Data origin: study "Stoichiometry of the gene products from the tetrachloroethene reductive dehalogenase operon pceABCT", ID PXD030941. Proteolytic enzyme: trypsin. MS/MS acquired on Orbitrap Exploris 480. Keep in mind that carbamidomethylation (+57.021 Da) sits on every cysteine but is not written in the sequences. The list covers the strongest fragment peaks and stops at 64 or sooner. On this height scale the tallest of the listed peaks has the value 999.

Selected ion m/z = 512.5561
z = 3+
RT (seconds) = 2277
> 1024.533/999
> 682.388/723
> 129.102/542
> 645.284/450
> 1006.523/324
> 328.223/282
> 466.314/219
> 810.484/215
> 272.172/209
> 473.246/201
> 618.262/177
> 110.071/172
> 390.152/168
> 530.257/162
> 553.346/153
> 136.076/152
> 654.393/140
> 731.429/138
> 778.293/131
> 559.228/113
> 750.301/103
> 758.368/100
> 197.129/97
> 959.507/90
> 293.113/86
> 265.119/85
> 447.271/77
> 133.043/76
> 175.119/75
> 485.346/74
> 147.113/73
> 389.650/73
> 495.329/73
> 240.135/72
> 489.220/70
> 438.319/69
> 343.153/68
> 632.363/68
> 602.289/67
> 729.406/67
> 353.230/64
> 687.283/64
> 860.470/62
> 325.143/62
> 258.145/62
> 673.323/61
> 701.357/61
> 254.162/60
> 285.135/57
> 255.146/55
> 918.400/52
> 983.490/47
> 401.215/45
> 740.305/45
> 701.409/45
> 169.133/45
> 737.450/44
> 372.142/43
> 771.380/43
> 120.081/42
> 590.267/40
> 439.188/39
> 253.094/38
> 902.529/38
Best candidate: DHHVECIDEEPR
Chance of being right: 99%
Modifications: only the fixed ones
Calculated mass: 1534.6471 Da
Precursor mass error: -0.4 ppm
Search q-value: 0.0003
Observed mass: 1534.646 Da
Stretches of unproven order: D1-H2
Interpreted peaks: y1 at 175.119; y2 at 272.172; y3 at 401.215; y4 at 530.257; y5 at 645.284; y6 at 758.368; y7 at 918.400; b2 at 253.094; b3 at 390.152; b4 at 489.220; b5 at 618.262; b6 at 778.293; b6 2+ at 389.650; y2-H2O at 254.162; y2-NH3 at 255.146; b3-H2O at 372.142; a5 at 590.267; a6 at 750.301; Imm-H at 110.071; Imm-C(cam) at 133.043